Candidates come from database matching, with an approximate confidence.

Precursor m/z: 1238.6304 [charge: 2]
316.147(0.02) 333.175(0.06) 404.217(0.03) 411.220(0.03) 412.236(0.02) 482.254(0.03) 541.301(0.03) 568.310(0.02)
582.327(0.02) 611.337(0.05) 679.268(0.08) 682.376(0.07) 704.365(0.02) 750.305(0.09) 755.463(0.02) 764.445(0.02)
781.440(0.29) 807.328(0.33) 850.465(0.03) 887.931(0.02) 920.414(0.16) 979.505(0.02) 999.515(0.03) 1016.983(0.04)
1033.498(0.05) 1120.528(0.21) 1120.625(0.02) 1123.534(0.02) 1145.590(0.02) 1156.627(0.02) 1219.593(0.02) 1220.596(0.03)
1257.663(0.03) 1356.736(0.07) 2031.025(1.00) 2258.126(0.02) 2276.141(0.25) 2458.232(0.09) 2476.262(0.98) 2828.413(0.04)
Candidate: VTPEIAAVSEFLVSLLGADC(+57.02)AGEK (confident, 99%)
Formula: C109H178N26O37S | Monoisotopic mass: 2475.2567 Da | Precursor error: -4.2 ppm | Matched intensity: 66% | Observed mass: 2475.246 Da
Explained peaks: 316.15 = y(3)-NH3 | 333.18 = y(3) | 404.22 = y(4) | 411.22 = int. PEIA | 611.34 = b(6) | 679.27 = y(6) | 682.38 = b(7) | 750.31 = y(7) | 781.44 = b(8) | 807.33 = y(8) | 850.47 = b(9)-H2O | 920.41 = y(9) | 979.51 = b(10)-H2O | 1033.50 = y(10) | 1120.53 = y(11) | 1219.59 = y(12) | 1220.60 = y(12) M+1 | 1257.66 = b(12) | 1356.74 = b(13) | 2258.13 = y(22)-H2O | 2276.14 = y(22) | 2476.26 = prec

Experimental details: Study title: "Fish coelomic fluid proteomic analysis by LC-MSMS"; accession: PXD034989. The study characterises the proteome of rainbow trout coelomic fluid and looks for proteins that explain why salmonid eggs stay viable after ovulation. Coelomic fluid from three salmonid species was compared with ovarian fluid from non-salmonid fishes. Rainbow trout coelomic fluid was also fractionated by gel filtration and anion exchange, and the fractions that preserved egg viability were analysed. The proteins underwent trypsin digestion. The spectra were recorded on timsTOF Pro.